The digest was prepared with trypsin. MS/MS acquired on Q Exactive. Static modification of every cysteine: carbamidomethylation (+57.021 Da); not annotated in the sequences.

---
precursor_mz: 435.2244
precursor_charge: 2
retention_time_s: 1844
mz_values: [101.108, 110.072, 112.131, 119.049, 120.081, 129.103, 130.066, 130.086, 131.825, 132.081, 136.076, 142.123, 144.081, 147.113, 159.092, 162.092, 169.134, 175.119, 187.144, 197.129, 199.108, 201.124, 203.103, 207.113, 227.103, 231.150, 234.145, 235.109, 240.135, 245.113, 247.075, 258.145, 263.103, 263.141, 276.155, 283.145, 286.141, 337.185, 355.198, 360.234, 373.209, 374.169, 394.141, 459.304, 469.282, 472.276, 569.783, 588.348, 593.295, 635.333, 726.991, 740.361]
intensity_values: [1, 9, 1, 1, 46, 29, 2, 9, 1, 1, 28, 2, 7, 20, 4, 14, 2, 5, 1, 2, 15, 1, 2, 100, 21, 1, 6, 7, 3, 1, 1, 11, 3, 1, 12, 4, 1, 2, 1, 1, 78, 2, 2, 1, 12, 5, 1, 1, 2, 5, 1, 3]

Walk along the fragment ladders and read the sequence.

Since the precursor at m/z 435.2244 has charge 2+, its neutral mass is 868.434 Da.

y ions in order from the C-terminus, measured from water plus a proton (19.018):
y1 147.113: +128.095 = K
y2 276.155: +129.042 = E
y3 373.209: +97.054 = P
y4 472.276: +99.067 = V
y5 635.333: +163.057 = Y
Step from the last y ion to MH+: 234.11 = a gap that may be A + Y, or F + S, or H + P (this step gives no order)

That gives (234.11 Da)YVPEK; these steps do not settle the rest.

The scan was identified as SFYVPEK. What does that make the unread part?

SF weighs 234.100, for the gap of 234.11.
Its calculated mass is 868.433 Da, and the precursor gives 868.434.

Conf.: confident, 99%
Ion assignments: 147.113 -> y1, 276.155 -> y2, 373.209 -> y3, 472.276 -> y4, 635.333 -> y5, 235.109 -> b2, 129.103 -> y1-H2O, 130.086 -> y1-NH3, 258.145 -> y2-H2O, 355.198 -> y3-H2O, 207.113 -> a2, 169.134 -> int(VP-CO), 197.129 -> int(VP), 199.108 -> int(PE-CO), 227.103 -> int(PE), 263.141 -> int(YV), 101.108 -> immonium K, 120.081 -> immonium F, 136.076 -> immonium Y